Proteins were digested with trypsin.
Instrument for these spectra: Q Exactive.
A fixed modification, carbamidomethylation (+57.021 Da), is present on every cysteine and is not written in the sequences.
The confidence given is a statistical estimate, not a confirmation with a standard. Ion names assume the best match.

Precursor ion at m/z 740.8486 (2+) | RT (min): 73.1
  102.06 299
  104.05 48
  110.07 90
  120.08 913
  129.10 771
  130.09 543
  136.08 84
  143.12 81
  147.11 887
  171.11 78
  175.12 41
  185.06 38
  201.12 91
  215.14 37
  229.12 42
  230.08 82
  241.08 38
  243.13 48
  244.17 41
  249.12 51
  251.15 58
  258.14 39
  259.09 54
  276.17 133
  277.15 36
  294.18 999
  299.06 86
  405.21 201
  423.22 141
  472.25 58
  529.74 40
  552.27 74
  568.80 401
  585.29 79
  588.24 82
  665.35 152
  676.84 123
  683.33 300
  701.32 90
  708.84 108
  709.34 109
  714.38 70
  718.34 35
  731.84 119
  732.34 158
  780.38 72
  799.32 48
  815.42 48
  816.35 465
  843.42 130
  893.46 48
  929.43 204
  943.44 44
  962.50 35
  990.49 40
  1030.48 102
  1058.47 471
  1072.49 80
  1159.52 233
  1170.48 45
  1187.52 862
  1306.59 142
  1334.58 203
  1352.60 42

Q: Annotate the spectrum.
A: y1 (147.11), y2 (294.18), y3 (423.22), y4 (552.27), y5 (665.35), y6 (780.38), y7 (893.46), y9^2 (568.80), y11^2 (683.33), b2 (230.08), b5 (588.24), b6 (701.32), b7 (816.35), b8 (929.43), b9 (1058.47), b9^2 (529.74), b10 (1187.52), b11 (1334.58), y1-18 (129.10), y1-17 (130.09), y2-18 (276.17), y2-17 (277.15), y3-18 (405.21), b7-17 (799.32), a9 (1030.48), a10 (1159.52), a11 (1306.59), prec-18^2 (731.84), prec-17^2 (732.34), internal ID-28 (201.12), internal LE-28 (215.14), internal ID (229.12), internal EE-18 (241.08), internal LE (243.13), internal EE (259.09), internal DSRI (472.25), imm E (102.06), imm F (120.08)

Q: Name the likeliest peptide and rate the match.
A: DNDSRIDLEEFK - 99%

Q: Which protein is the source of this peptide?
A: Plastin-3 (LOC115568982, A0A671WPF7), residues 45 to 56.